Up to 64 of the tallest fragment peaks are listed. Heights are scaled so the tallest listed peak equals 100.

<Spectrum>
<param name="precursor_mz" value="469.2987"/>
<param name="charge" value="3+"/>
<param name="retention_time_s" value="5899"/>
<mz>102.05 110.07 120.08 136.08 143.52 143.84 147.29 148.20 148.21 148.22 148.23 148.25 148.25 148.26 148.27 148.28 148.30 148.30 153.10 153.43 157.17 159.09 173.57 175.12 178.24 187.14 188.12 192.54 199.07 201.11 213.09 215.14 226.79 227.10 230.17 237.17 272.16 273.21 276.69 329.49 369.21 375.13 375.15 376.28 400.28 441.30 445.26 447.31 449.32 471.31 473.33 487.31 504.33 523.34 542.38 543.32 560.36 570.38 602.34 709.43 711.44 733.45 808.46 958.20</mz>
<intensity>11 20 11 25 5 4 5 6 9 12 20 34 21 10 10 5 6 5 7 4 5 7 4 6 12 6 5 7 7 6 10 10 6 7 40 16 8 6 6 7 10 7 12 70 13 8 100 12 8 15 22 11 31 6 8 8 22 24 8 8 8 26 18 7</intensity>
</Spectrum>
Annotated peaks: 376.28 is y1; 473.33 is y2; 237.17 is y2(2+); 560.36 is y3; 471.31 is b2; 570.38 is b3; 733.45 is b4; 542.38 is a3; 136.08 is imm Y; 230.17 is tag ion
Proposed sequence: (tmt)-LQVYISPK(tmt) - 99%
Mods: a TMT 6/10/11-plex tag on the N-terminus and a TMT 6/10/11-plex tag on K8; Chemical formula: C61[13C]8H114N12[15N]2O16; Precursor error: -0.3 ppm; Intensity explained: 31%; Bond coverage: 6 of 7; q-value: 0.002; Protein's organism: Felis catus; Observed mass: 1404.874 Da; Residues whose order the peaks leave open: L1-Q2

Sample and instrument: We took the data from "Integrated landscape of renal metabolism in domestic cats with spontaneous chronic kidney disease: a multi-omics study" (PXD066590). Sample: Felis catus. Sample conditions: material: kidney medulla. enzyme=trypsin. The spectra were recorded on Orbitrap Fusion Lumos.